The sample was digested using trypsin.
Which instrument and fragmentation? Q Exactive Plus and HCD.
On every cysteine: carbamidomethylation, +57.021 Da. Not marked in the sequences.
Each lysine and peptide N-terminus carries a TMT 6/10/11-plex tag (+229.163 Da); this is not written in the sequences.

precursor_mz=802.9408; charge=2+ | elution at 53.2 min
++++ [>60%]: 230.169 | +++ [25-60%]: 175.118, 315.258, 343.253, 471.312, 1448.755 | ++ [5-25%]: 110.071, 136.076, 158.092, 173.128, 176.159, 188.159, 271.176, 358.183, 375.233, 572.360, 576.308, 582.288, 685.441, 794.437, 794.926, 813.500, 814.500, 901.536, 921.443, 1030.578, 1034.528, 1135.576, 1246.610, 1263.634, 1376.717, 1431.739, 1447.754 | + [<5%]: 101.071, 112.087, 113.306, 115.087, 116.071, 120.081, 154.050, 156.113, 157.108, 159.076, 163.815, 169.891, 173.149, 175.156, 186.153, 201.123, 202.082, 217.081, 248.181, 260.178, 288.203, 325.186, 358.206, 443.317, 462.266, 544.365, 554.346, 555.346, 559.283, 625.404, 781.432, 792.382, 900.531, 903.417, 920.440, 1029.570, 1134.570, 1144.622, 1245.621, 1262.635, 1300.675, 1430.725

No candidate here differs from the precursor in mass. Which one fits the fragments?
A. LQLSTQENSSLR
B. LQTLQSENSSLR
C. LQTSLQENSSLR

B
A count of matched b and y ions gives 11 for A, 16 for B and 12 for C.

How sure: high
Peak identities: 101.071 immonium Q, 112.087 immonium R-NH3, 157.108 y1-H2O, 158.092 y1-NH3, 173.128 SL-CO internal, 175.118 y1, 201.123 SL internal, 202.082 NS internal, 217.081 SE internal, 230.169 tag ion, 271.176 y2-NH3, 288.203 y2, 315.258 a1, 343.253 b1, 358.206 y3-NH3, 375.233 y3, 443.317 a2, 462.266 y4, 471.312 b2, 544.365 a3, 554.346 b3-H2O, 559.283 y5-NH3, 572.360 b3, 576.308 y5, 685.441 b4, 792.382 y7, 813.500 b5, 900.531 b6, 903.417 y8-NH3, 920.440 y8, 1029.570 b7, 1134.570 y10, 1262.635 y11